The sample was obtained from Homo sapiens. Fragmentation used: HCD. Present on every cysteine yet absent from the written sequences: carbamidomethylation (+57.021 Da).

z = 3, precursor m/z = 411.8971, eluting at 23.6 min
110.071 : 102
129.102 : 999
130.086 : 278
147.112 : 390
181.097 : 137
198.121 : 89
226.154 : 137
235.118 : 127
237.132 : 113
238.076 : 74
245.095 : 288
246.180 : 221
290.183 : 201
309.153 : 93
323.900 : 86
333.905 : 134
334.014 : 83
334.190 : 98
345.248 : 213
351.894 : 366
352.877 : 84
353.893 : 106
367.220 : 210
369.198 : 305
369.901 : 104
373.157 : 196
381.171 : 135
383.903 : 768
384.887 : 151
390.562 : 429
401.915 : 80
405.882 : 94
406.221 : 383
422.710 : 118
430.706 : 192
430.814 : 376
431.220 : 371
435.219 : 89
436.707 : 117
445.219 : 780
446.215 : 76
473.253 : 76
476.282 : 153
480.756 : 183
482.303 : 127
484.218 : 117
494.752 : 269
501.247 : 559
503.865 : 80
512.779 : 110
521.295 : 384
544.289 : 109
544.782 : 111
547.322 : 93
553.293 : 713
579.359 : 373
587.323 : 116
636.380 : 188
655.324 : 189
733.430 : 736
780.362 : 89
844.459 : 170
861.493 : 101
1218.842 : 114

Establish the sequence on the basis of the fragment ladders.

Since the precursor at m/z 411.8971 has charge 3+, its neutral mass is 1232.669 Da.

y ladder, read from the C-terminal end, beginning with water plus a proton (19.018):
y1 147.112: +128.094 = K
y2 246.180: +99.068 = V
y3 345.248: +99.068 = V
y4 482.303: +137.055 = H
y5 579.359: +97.056 = P
y6 636.380: +57.021 = G
y7 733.430: +97.050 = P
y8 861.493: +128.063 = Q
Mass difference, last y ion to MH+: 372.18 = a gap, not read here

Reading the b ions from the N-terminus, with a proton (1.007) as the start:
b2 226.154: +225.147 = perhaps K + P (order unknown)
b4 501.247: +275.093 = perhaps M(+15.99) + Q (order unknown)
b6 655.324: +154.077 = perhaps G + P (order unknown)

Between the cleavages of b 226.154 and y 861.493, by the precursor mass: 147.04 = M(+15.99)

Sequence with mass gaps: [gap 225.147]M[+15.9949]QPGPHVVK.

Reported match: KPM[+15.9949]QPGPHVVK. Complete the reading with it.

KP accounts for the 225.147 gap (calc. 225.148).
Total: 1232.670 Da calculated, 1232.669 Da from the precursor.

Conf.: very high, 99%
Explained peaks: 147.11 [y1], 246.18 [y2], 345.25 [y3], 482.30 [y4], 579.36 [y5], 290.18 [y5++], 636.38 [y6], 733.43 [y7], 367.22 [y7++], 861.49 [y8], 553.29 [y10++], 369.20 [y10+++], 226.15 [b2], 501.25 [b4], 655.32 [b6], 445.22 [b8++], 494.75 [b9++], 544.29 [b10++], 129.10 [y1-H2O], 130.09 [y1-NH3], 844.46 [y8-NH3], 521.30 [y10-CH4SO++], 544.78 [y10-NH3++], 484.22 [b4-NH3], 436.71 [b8-NH3++], 473.25 [a4], 390.56 [prec-CH4SO+++], 406.22 [prec-NH3+++], 235.12 [internal PH], 237.13 [internal HV], 245.10 [internal PM[+15.9949]], 587.32 [internal PGPHVV], 110.07 [imm. H]